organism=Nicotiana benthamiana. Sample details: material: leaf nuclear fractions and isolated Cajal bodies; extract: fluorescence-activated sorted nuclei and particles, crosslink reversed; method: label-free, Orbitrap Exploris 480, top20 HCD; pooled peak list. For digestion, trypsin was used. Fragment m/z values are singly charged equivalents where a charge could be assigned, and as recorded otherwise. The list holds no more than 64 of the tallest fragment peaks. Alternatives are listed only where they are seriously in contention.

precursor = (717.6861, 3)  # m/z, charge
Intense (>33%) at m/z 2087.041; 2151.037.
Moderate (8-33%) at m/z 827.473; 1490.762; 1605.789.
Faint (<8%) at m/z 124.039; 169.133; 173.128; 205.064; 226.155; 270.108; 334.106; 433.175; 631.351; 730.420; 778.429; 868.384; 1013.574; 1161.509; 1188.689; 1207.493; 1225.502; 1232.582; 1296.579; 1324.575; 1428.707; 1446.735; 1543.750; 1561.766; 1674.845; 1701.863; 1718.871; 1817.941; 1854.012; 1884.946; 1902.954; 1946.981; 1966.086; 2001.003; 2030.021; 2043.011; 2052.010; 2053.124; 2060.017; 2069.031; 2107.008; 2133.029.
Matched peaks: y7+ = 631.351, y8+ +V = 730.420, y9+ +P = 827.473, y11+ +SV = 1013.574, y17+ = 1605.789, y18+ +I = 1718.871, y19+ +V = 1817.941, y20+ +E = 1946.981, b2+ +GM(ox) = 205.064, b3+ +E = 334.106, b4+ +V = 433.175, b12+ = 1225.502, b13+ +V = 1324.575, y21-CH4SO+ = 2030.021, b3-CH4SO+ = 270.108, b12-CH4SO+ = 1161.509, b12-H2O+ = 1207.493, a13+ = 1296.579, precursor+ = 2151.037
Ranking:
  GM(ox)EVIDTGAPISVPVGGATLGR, carrying a calcium ion in place of two protons (+37.947 Da) at an undetermined site, 0.40
  none of these, 0.60
Measured neutral mass: 2150.036 Da